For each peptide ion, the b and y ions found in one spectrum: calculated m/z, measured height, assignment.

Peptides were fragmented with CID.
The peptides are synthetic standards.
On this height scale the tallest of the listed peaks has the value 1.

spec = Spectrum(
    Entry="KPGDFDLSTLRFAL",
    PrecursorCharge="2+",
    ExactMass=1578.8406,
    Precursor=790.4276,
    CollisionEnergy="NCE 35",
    msms={
    1451.753: (0.12, "y13"),
    1354.700: (0.14, "y12"),
    1297.679: (0.06, "y11"),
    1182.652: (0.18, "y10"),
    1035.583: (0.08, "y9"),
    920.556: (0.25, "y8"),
    807.472: (0.12, "y7"),
    773.383: (0.10, "b7"),
    726.380: (0.20, "y13^2+"),
    724.880: (1.00, "b13^2+"),
    720.440: (0.04, "y6"),
    689.362: (0.06, "b12^2+"),
    677.854: (0.02, "y12^2+"),
    660.299: (0.22, "b6"),
    619.393: (0.10, "y5"),
    615.828: (0.06, "b11^2+"),
    545.272: (0.02, "b5"),
    506.309: (0.04, "y4"),
    398.203: (0.04, "b4")
}
)

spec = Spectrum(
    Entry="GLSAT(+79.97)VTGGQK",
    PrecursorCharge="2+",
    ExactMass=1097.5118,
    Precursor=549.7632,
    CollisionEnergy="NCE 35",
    msms={
    952.414: (0.10, "b10"),
    928.414: (0.28, "y9"),
    841.382: (0.13, "y8"),
    824.355: (0.03, "b9"),
    770.344: (0.22, "y7"),
    767.333: (0.02, "b8"),
    710.312: (0.04, "b7"),
    609.264: (0.05, "b6"),
    589.330: (0.16, "y6"),
    521.252: (0.11, "y10^2+"),
    510.196: (0.05, "b5"),
    490.262: (1.00, "y5"),
    464.710: (0.79, "y9^2+"),
    421.194: (0.04, "y8^2+"),
    389.214: (0.25, "y4"),
    332.193: (0.04, "y3"),
    329.182: (0.04, "b4"),
    275.171: (0.01, "y2"),
    258.145: (0.08, "b3"),
    245.635: (0.01, "y5^2+"),
    171.113: (0.05, "b2")
}
)

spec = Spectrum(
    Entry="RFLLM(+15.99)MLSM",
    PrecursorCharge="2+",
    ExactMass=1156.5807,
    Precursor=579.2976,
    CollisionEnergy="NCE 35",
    msms={
    1008.537: (0.37, "b8"),
    921.505: (1.00, "b7"),
    854.418: (0.01, "y7"),
    808.421: (0.18, "b6"),
    741.334: (0.03, "y6"),
    677.380: (0.15, "b5"),
    628.250: (0.08, "y5"),
    530.345: (0.15, "b4"),
    504.772: (0.97, "b8^2+"),
    481.215: (0.14, "y4"),
    461.256: (0.42, "b7^2+"),
    417.261: (0.06, "b3"),
    404.714: (0.06, "b6^2+"),
    350.174: (0.05, "y3"),
    237.090: (0.48, "y2")
}
)

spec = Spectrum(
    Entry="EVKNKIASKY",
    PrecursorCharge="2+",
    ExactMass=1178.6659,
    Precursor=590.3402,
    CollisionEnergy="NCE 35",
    msms={
    823.467: (0.03, "y7"),
    783.472: (0.01, "b7"),
    709.424: (0.01, "y6"),
    581.329: (1.00, "y5"),
    525.819: (0.06, "y9^2+"),
    499.803: (0.10, "b9^2+"),
    476.285: (0.04, "y8^2+"),
    468.245: (0.03, "y4"),
    397.208: (0.01, "y3")
}
)

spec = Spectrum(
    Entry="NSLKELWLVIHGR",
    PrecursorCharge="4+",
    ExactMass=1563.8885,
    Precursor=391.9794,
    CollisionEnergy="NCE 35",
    msms={
    685.388: (0.05, "b6"),
    581.352: (0.06, "y5"),
    572.304: (0.07, "b5"),
    561.825: (0.12, "y9^2+"),
    497.303: (0.26, "y8^2+"),
    492.779: (0.01, "b8^2+"),
    484.289: (0.22, "y12^3+"),
    482.283: (0.07, "y4"),
    443.261: (0.10, "b4"),
    440.761: (1.00, "y7^2+"),
    436.237: (0.16, "b7^2+"),
    417.584: (0.01, "y10^3+"),
    374.885: (0.02, "y9^3+"),
    369.199: (0.06, "y3"),
    347.722: (0.52, "y6^2+"),
    343.198: (0.18, "b6^2+"),
    331.871: (0.12, "y8^3+"),
    315.166: (0.01, "b3"),
    294.177: (0.20, "y7^3+"),
    291.180: (0.11, "y5^2+"),
    286.656: (0.07, "b5^2+"),
    241.645: (0.04, "y4^2+"),
    232.140: (0.03, "y2"),
    222.134: (0.05, "b4^2+"),
    202.082: (0.02, "b2"),
    185.103: (0.03, "y3^2+"),
    175.119: (0.02, "y1")
}
)

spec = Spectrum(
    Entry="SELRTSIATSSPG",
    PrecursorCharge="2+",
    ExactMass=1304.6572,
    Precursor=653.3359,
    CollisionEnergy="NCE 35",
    msms={
    1133.580: (1.00, "b11"),
    1046.548: (0.16, "b10"),
    959.516: (0.20, "b9"),
    858.468: (0.17, "b8"),
    820.405: (0.01, "y9"),
    787.431: (0.20, "b7"),
    674.347: (0.03, "b6"),
    632.325: (0.02, "y7"),
    615.820: (0.04, "b12^2+"),
    609.820: (0.06, "y12^2+"),
    587.315: (0.02, "b5"),
    567.293: (0.12, "b11^2+"),
    545.299: (0.04, "y11^2+"),
    523.777: (0.02, "b10^2+"),
    519.241: (0.12, "y6"),
    486.267: (0.03, "b4"),
    480.261: (0.03, "b9^2+"),
    448.204: (0.06, "y5"),
    429.738: (0.01, "b8^2+"),
    347.156: (0.04, "y4"),
    260.124: (0.06, "y3")
}
)

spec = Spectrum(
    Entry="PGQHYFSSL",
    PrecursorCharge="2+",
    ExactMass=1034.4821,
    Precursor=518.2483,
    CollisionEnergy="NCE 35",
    msms={
    938.437: (0.07, "y8"),
    904.395: (0.29, "b8"),
    881.415: (0.04, "y7"),
    817.363: (0.59, "b7"),
    753.357: (0.12, "y6"),
    730.331: (1.00, "b6"),
    616.298: (0.36, "y5"),
    583.262: (0.92, "b5"),
    469.722: (0.02, "y8^2+"),
    453.234: (0.53, "y4"),
    452.701: (0.81, "b8^2+"),
    441.211: (0.02, "y7^2+"),
    420.199: (0.55, "b4"),
    409.185: (0.39, "b7^2+"),
    365.669: (0.32, "b6^2+"),
    306.166: (0.21, "y3"),
    292.135: (0.04, "b5^2+"),
    283.140: (0.16, "b3"),
    219.134: (0.48, "y2"),
    155.081: (0.02, "b2")
}
)

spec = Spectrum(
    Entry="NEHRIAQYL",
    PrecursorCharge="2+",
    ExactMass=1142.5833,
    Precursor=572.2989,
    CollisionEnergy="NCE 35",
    msms={
    1012.496: (0.01, "b8"),
    900.505: (0.16, "y7"),
    849.433: (0.33, "b7"),
    763.446: (0.13, "y6"),
    721.374: (0.22, "b6"),
    650.337: (0.13, "b5"),
    607.345: (0.05, "y5"),
    537.253: (0.13, "b4"),
    515.277: (0.63, "y8^2+"),
    506.752: (1.00, "b8^2+"),
    494.261: (0.03, "y4"),
    450.756: (0.54, "y7^2+"),
    425.220: (0.55, "b7^2+"),
    423.224: (0.06, "y3"),
    382.227: (0.01, "y6^2+"),
    381.152: (0.03, "b3"),
    361.191: (0.03, "b6^2+"),
    325.672: (0.02, "b5^2+"),
    295.165: (0.21, "y2"),
    244.093: (0.03, "b2")
}
)

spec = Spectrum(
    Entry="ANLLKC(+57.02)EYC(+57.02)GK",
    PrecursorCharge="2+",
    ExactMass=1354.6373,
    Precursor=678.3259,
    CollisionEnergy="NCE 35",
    msms={
    1209.539: (0.05, "b10"),
    1170.565: (0.08, "y9"),
    1152.518: (0.11, "b9"),
    1057.480: (0.35, "y8"),
    992.487: (0.10, "b8"),
    944.396: (0.88, "y7"),
    829.424: (0.11, "b7"),
    816.302: (1.00, "y6"),
    700.381: (0.05, "b6"),
    656.271: (0.27, "y5"),
    642.807: (0.18, "y10^2+"),
    605.273: (0.02, "b10^2+"),
    585.786: (0.36, "y9^2+"),
    576.762: (0.02, "b9^2+"),
    540.350: (0.02, "b5"),
    529.244: (0.14, "y8^2+"),
    527.228: (0.25, "y4"),
    472.702: (0.10, "y7^2+"),
    412.255: (0.10, "b4"),
    364.165: (0.13, "y3"),
    299.171: (0.36, "b3"),
    270.679: (0.05, "b5^2+"),
    204.134: (0.04, "y2")
}
)

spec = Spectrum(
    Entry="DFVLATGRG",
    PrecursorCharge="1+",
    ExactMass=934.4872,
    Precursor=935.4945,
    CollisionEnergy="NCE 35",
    msms={
    860.462: (0.10, "b8"),
    820.468: (1.00, "y8"),
    673.399: (0.02, "y7"),
    647.340: (0.02, "b6"),
    574.331: (0.01, "y6"),
    546.292: (0.02, "b5"),
    475.255: (0.02, "b4"),
    362.171: (0.04, "b3")
}
)

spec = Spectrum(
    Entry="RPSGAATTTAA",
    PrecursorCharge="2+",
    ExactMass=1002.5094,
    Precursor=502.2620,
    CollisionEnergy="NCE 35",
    msms={
    843.432: (0.15, "b9"),
    742.384: (0.09, "b8"),
    641.337: (0.06, "b7"),
    540.289: (0.04, "b6"),
    469.252: (0.03, "b5"),
    464.235: (0.03, "y5"),
    457.738: (1.00, "b10^2+"),
    422.220: (0.13, "b9^2+"),
    363.187: (0.04, "y4"),
    262.140: (0.03, "y3"),
    254.161: (0.01, "b2"),
    161.092: (0.04, "y2")
}
)